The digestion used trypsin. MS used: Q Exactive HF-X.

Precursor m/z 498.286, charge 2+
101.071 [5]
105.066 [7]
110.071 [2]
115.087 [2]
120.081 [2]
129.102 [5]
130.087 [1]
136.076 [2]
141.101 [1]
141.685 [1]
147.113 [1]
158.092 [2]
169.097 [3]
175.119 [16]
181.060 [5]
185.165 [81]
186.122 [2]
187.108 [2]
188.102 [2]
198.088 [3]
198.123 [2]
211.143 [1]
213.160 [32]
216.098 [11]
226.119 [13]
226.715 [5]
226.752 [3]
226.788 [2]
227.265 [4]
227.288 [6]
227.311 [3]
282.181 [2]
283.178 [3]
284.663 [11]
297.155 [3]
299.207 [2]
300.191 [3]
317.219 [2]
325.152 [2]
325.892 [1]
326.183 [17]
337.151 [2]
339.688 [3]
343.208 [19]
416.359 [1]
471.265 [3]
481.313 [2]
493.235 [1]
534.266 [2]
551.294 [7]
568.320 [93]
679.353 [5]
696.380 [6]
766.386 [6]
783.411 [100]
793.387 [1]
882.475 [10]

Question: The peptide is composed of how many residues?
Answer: 9 residues in total.

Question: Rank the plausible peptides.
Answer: IVSQPQPAR
Match confidence: firm

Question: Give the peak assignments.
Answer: y7 (783.411), y5 (568.320), a2 (185.165), b2 (213.160), y3 (343.208), y3-NH3 (326.183), y1 (175.119), int(QP) (226.119), y5^2+ (284.663), int(SQ) (216.098), y8 (882.475), y5-NH3 (551.294), y6 (696.380), y7-NH3 (766.386), y6-NH3 (679.353), immonium Q (101.071), b3 (300.191), int(QPA) (297.155), int(PA) (169.097), int(SQ-H2O) (198.088), y4 (471.265), y1-NH3 (158.092), int(VS) (187.108), int(QP-CO) (198.123), b3-H2O (282.181), int(SQ-CO) (188.102), int(PA-CO) (141.101)

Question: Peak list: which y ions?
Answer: y1, y3, y4, y5, y6, y7 and y8.